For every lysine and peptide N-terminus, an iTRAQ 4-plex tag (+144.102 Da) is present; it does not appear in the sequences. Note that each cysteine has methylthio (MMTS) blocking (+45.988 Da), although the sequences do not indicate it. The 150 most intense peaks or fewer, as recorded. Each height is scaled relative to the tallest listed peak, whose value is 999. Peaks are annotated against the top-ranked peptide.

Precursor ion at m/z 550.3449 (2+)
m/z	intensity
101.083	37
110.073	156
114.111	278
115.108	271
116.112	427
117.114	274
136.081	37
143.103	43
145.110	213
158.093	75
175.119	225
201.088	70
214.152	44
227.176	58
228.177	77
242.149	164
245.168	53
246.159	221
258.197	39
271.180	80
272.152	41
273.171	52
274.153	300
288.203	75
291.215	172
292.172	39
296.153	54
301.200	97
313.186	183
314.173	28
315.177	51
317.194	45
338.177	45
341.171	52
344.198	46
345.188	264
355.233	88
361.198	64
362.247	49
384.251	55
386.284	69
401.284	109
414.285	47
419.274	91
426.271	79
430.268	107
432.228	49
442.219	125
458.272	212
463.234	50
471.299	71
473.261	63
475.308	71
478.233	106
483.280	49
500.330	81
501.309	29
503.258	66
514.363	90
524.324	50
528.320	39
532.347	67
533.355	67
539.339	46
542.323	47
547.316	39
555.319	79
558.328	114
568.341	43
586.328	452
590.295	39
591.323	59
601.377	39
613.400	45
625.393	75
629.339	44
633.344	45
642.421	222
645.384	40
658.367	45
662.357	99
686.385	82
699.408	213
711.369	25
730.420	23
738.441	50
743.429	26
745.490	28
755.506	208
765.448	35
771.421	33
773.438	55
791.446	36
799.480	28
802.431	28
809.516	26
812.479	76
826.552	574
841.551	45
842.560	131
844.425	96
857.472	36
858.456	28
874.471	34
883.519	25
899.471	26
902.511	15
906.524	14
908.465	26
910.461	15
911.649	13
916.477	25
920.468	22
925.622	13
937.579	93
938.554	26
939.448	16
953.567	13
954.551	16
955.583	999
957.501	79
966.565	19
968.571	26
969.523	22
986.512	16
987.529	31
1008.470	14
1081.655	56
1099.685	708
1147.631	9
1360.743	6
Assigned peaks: 175.119: y1 +R, 288.203: y2 +L, 401.284: y3 +I, 514.363: y4 +I, 642.421: y5 +Q, 755.506: y6 +I, 826.552: y7 +A, 274.153: b1 +E, 345.188: b2 +A, 458.272: b3 +I, 586.328: b4 +Q, 699.408: b5 +I, 158.093: y1-17, 271.180: y2-17, 625.393: y5-17, 809.516: y7-17, 246.159: a1, 317.194: a2, 430.268: a3, 1099.685: precursor, 313.186: AIQ internal, 355.233: IQI internal, 426.271: AIQI internal, 145.110: intact tag, 114.111: tag reporter, 115.108: tag reporter, 116.112: tag reporter, 117.114: tag reporter
Putative IDs:
1. EAIQIILR [99%]
Calculated monoisotopic mass: 1098.6883 Da
Error: -11.8 ppm
Cleavages seen: 7 of 7
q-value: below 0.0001
Protein match: phosphoglucomutase (alpha-D-glucose-1,6-bisphosphate-dependent) (DN052_14245, Q5U754)
Protein positions: 65-72
Protein's organism: Acidithiobacillus ferrooxidans
Precursor neutral mass: 1098.675 Da
Residues whose order the peaks leave open: none

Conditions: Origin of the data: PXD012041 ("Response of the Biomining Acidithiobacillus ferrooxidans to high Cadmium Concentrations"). The sample was obtained from Acidithiobacillus ferrooxidans ATCC 53993. Cells washed, sonicated; proteins precipitated, reduced (TCEP), alkylated (MMTS), trypsin-digested, iTRAQ 4-plex labelled (114 control, 115 adapted 100 mM CdSO4, 116 75 mM CdSO4 shock), pooled; nanoLC C18 250 min gradient, TripleTOF 5600 IDA. Sample details: strain: ATCC 53993; material: cells; itraq mix: control (114), adapted to 100 mM CdSO4 (115), 60 min shock in 75 mM CdSO4 (116). Cleaved with trypsin. Spectra from TripleTOF 5600.